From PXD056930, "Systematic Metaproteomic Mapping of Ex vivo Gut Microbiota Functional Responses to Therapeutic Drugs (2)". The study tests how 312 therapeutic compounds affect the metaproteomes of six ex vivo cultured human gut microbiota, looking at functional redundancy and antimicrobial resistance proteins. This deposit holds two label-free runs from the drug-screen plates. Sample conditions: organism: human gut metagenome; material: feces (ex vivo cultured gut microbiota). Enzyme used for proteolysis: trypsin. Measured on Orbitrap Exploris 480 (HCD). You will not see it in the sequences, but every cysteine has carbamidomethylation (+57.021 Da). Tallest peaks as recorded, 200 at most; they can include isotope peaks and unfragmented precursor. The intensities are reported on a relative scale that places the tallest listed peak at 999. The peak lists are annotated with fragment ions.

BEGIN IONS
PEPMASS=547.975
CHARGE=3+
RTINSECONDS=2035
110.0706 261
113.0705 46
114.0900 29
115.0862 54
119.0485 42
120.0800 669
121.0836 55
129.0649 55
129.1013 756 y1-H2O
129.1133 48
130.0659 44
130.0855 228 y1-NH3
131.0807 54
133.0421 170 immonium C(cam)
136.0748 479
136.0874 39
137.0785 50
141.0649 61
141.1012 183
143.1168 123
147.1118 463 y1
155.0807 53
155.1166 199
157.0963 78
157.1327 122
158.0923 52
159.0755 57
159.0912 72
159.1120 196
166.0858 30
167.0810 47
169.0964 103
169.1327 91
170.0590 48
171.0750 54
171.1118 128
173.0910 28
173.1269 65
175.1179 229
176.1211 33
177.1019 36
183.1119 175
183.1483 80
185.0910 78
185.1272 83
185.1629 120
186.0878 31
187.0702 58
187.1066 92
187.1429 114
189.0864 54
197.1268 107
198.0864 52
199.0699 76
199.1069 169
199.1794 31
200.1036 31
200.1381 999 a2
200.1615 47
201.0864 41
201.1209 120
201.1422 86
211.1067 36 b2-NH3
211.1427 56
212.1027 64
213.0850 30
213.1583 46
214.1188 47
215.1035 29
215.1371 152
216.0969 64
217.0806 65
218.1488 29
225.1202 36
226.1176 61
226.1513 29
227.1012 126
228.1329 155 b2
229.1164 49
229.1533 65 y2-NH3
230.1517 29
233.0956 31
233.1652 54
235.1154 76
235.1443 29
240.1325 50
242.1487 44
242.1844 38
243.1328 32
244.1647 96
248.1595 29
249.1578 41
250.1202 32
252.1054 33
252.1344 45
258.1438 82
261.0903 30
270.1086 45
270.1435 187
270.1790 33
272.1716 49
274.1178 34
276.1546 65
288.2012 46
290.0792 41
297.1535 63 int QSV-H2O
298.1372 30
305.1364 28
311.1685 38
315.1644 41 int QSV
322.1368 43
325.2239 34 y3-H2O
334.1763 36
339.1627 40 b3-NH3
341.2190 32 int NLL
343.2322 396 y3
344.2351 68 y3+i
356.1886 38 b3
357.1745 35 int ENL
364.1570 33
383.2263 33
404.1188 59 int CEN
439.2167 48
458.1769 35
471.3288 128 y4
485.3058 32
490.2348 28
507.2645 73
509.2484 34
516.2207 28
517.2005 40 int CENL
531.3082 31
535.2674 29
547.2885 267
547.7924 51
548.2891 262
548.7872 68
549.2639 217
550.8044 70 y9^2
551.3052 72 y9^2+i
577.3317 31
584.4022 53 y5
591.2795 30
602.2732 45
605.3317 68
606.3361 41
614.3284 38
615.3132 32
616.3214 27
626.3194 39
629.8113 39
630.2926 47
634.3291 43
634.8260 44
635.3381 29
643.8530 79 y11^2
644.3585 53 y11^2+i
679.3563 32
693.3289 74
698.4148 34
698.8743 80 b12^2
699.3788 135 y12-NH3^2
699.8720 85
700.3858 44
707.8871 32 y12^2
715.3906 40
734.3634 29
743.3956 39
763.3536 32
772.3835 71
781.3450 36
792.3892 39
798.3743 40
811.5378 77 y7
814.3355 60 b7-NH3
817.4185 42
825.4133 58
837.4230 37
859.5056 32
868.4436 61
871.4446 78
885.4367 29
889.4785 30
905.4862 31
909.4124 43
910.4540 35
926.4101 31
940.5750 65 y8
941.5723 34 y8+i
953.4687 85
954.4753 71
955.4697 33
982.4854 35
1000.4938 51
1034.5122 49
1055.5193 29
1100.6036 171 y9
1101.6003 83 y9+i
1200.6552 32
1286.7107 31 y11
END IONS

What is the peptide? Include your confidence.
NIQSVCENLLKPVK
Conf.: 90%

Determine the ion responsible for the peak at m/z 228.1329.
The signal at m/z 228.1329 corresponds to b2, namely the first 2 residues (NI), charge 1+.